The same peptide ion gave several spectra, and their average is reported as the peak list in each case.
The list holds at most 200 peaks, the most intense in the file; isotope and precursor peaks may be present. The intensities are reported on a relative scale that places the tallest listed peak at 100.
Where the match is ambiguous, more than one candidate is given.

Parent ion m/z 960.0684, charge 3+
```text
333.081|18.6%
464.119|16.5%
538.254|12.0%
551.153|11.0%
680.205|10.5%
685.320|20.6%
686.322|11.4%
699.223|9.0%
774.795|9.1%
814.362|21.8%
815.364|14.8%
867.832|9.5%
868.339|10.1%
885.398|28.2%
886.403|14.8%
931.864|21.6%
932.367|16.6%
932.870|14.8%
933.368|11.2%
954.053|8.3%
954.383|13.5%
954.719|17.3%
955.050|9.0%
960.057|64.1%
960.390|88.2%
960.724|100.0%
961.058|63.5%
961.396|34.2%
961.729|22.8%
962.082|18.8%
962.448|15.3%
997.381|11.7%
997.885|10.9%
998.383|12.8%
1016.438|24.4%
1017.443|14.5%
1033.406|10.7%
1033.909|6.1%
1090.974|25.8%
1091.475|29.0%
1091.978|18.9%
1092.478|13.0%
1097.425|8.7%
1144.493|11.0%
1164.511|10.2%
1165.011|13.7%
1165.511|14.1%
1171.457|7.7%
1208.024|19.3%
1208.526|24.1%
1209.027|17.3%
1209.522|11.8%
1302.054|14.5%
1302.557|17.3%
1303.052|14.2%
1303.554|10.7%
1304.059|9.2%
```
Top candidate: DC[Carbamidomethyl]GMSFPTAHVEESWQMAEFYNNK, probability 99%
Modified residues: carbamidomethylation on C2 | Chemical formula: C125H176N32O41S3
Peak identities: 538.254 -> y4, 685.320 -> y5, 814.362 -> y6, 885.398 -> y7, 1016.438 -> y8, 1144.493 -> y9, 1090.974 -> y18^2, 1164.511 -> y19^2, 1208.024 -> y20^2, 1302.054 -> y22^2, 333.081 -> b3, 464.119 -> b4, 551.153 -> b5, 774.795 -> b14^2, 867.832 -> b15^2, 931.864 -> b16^2, 997.381 -> b17^2, 1097.425 -> b19^2, 680.205 -> b6-H2O, 954.053 -> precursor-H2O^3, 960.057 -> precursor^3, 686.322 -> y5 isotope, 815.364 -> y6 isotope, 868.339 -> b15^2 isotope, 886.403 -> y7 isotope, 932.367 -> b16^2 isotope, 932.870 -> b16^2 2nd isotope, 933.368 -> b16^2 3rd isotope, 954.383 -> precursor-H2O^3 isotope, 954.719 -> precursor-H2O^3 2nd isotope, 955.050 -> precursor-H2O^3 3rd isotope, 960.390 -> precursor^3 isotope, 960.724 -> precursor^3 2nd isotope, 961.058 -> precursor^3 3rd isotope, 997.885 -> b17^2 isotope, 998.383 -> b17^2 2nd isotope, 1017.443 -> y8 isotope, 1091.475 -> y18^2 isotope, 1091.978 -> y18^2 2nd isotope, 1092.478 -> y18^2 3rd isotope, 1165.011 -> y19^2 isotope, 1165.511 -> y19^2 2nd isotope, 1208.526 -> y20^2 isotope, 1209.027 -> y20^2 2nd isotope, 1209.522 -> y20^2 3rd isotope, 1302.557 -> y22^2 isotope, 1303.052 -> y22^2 2nd isotope, 1303.554 -> y22^2 3rd isotope

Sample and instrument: Sample organism: Zea mays. The fragmentation method was CID.